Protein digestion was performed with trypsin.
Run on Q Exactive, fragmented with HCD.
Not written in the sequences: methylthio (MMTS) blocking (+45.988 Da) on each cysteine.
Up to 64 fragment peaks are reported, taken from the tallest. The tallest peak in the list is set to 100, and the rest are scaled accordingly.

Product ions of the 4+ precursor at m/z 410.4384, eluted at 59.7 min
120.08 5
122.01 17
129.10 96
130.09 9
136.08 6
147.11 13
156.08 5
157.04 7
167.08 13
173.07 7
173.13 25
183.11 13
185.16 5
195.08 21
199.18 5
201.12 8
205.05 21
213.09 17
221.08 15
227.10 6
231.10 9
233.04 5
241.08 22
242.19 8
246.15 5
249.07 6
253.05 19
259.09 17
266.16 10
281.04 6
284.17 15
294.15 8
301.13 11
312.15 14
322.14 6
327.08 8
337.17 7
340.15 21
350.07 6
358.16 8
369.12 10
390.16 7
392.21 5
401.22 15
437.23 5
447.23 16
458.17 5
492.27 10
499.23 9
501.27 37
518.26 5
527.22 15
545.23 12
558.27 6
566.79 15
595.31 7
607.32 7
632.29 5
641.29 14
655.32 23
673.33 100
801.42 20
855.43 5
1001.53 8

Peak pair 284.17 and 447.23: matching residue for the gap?
The gap amounts to 163.06; the matching residue is tyrosine (Y) at residue mass 163.06.

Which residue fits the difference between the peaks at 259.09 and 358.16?
The interval measures 99.07 and matches valine (V), residue mass 99.07.

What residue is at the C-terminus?
K = lysine.

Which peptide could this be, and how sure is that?
EEVCMSLKPEYHK, high, 99%

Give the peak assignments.
147.11 = y1+, 284.17 = y2+, 447.23 = y3+, 673.33 = y5+, 337.17 = y5++, 801.42 = y6+, 401.22 = y6++, 1001.53 = y8+, 501.27 = y8++, 566.79 = y9++, 641.29 = y10++, 259.09 = b2+, 358.16 = b3+, 129.10 = y1-H2O+, 130.09 = y1-NH3+, 266.16 = y2-H2O+, 655.32 = y5-H2O+, 392.21 = y6-H2O++, 492.27 = y8-H2O++, 632.29 = y10-H2O++, 241.08 = b2-H2O+, 340.15 = b3-H2O+, 231.10 = a2+, 173.13 = internal-SL-CO, 183.11 = internal-SL-H2O, 201.12 = internal-SL, 221.08 = internal-VC-CO, 227.10 = internal-PE, 242.19 = internal-LK, 249.07 = internal-VC, 253.05 = internal-CM-CO, 281.04 = internal-CM, 301.13 = internal-YH, 390.16 = internal-PEY, 518.26 = internal-KPEY, 527.22 = internal-PEYH, 136.08 = Y immonium

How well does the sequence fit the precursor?
Error -0.4 ppm vs. calculated m/z 410.4386.

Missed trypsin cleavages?
Missed cleavages: none.

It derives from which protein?
PHD finger protein 3 (PHF3, Q92576), residues 183 to 195.